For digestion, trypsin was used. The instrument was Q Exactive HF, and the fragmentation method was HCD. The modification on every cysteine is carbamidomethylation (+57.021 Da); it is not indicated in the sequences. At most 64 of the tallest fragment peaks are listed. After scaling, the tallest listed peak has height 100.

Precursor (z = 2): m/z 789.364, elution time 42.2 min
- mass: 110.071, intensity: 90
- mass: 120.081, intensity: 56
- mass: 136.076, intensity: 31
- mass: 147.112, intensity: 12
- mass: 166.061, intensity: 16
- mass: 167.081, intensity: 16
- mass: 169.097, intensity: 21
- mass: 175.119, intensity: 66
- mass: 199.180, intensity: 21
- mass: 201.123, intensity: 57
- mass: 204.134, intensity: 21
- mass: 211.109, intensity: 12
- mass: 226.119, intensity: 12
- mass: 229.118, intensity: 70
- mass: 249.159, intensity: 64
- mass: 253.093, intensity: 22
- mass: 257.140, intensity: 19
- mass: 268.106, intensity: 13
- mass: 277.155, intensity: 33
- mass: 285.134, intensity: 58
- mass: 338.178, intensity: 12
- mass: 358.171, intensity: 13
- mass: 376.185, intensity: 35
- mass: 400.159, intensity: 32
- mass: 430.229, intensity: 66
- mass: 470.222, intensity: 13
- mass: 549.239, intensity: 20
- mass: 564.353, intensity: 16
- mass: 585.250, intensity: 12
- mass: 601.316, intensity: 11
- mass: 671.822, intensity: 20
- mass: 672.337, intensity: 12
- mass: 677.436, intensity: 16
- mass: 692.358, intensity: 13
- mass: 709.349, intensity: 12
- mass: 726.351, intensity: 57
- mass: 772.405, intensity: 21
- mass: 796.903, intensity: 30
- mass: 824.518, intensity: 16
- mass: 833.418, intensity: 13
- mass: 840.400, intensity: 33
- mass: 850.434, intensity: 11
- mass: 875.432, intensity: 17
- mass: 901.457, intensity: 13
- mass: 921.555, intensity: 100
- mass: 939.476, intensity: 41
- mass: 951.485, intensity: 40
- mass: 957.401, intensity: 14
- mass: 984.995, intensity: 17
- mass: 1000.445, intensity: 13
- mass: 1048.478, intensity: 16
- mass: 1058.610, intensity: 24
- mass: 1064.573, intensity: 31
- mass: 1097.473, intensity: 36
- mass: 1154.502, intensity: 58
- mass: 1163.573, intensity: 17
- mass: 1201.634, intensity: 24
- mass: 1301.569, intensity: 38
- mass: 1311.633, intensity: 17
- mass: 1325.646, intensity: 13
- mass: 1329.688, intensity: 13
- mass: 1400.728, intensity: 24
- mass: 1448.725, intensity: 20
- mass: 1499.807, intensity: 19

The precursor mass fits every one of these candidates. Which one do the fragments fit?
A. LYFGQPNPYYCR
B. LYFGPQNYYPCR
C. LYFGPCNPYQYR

(C)

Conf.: near certain, 99%
Matched peaks: y1 +R (175.119), y2 +Y (338.178), y5 +PYQ (726.351), y6 +N (840.400), y7 +C (1000.445), y8 +P (1097.473), y8²⁺ (549.239), y9 +G (1154.502), y10 +F (1301.569), b2 +LY (277.155), a2 (249.159), Imm-F (120.081), Imm-Y (136.076)
Further peaks fit a co-eluting peptide: EVFLPSTPGLGMHVEVKDPEGK (3+, m/z 789.40): y1 (147.112), y2 (204.134), b2 (229.118), b3 (376.185), y4 (430.229), y8 (901.457), y12 (1325.646)